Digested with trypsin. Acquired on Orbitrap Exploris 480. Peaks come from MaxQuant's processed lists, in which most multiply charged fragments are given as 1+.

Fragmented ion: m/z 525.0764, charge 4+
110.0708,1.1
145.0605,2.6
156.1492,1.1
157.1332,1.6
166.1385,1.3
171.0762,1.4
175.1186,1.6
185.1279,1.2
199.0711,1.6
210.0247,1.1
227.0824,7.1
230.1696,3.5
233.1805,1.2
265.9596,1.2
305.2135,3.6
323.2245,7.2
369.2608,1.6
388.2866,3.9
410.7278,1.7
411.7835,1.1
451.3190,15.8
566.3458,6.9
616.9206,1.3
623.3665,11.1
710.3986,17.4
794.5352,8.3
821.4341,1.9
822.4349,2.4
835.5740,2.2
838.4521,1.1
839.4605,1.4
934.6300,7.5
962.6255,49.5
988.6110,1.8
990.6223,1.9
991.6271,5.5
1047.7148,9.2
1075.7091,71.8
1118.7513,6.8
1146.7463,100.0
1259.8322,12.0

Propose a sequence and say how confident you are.
[TMTpro]-K[TMTpro]GPALAIQSGDK[TMTpro], high

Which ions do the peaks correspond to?
mz,ion
145.0605,internal SG
157.1332,internal AL-CO
185.1279,internal AL
305.2135,intact tag
369.2608,b1 2+
410.7278,y5-H2O 2+
451.3190,y1
566.3458,y2
623.3665,y3
710.3986,y4
794.5352,b2
821.4341,y5-NH3
838.4521,y5
934.6300,a4
962.6255,b4
1047.7148,a5
1075.7091,b5
1118.7513,a6
1146.7463,b6
1259.8322,b7

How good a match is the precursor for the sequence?
The calculated m/z comes out at 525.0767, for an error of -0.5 ppm.

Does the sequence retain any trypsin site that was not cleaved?
1 skipped, after K1.

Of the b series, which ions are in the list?
b1, b2, b4, b5, b6 and b7.